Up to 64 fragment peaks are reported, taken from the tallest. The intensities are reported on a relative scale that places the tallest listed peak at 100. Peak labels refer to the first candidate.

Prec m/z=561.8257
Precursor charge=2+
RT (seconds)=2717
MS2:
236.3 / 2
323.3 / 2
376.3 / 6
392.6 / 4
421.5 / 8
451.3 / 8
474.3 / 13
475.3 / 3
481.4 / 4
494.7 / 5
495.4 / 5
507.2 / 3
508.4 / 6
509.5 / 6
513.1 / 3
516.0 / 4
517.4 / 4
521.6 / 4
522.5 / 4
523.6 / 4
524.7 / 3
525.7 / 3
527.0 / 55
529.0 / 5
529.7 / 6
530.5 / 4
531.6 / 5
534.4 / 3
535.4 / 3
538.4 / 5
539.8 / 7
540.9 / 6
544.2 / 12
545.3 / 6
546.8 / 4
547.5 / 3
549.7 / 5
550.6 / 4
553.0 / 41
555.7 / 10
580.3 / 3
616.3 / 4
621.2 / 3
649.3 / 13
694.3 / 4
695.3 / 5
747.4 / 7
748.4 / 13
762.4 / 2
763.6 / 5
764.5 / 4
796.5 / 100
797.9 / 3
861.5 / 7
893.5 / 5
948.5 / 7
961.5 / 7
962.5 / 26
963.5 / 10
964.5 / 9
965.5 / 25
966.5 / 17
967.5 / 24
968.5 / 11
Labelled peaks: 474.3 = y4 | 747.4 = y7 +GSE | 376.3 = b1 +[+304.2071]-A | 649.3 = b4 +GSE | 748.4 = b5 +V | 861.5 = b6 +I | 948.5 = b7 +S | 553.0 = parent-H2O^2+ | 475.3 = y4 13C
Matches:
#1 [+304.2071]-AGSEVISR, probability 90%
Monoisotopic mass: 1121.6365 Da | Precursor mass error: +0.3 ppm | Bond coverage: 5 of 7 | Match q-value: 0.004 | From protein: TRIO and F-actin-binding protein (TRIOBP, Q9H2D6) | Protein positions: 1923-1930 | Protein's organism: Homo sapiens | Neutral mass: 1121.637 Da | Residues whose order the peaks leave open: G2-E4

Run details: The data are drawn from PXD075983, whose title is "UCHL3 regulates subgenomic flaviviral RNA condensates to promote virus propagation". Sampled organism(s): Homo sapiens. Digestion protease: trypsin. Acquisition details: instrument Q Exactive HF, fragmentation CID. Expect fragment mass errors of up to 0.5 m/z.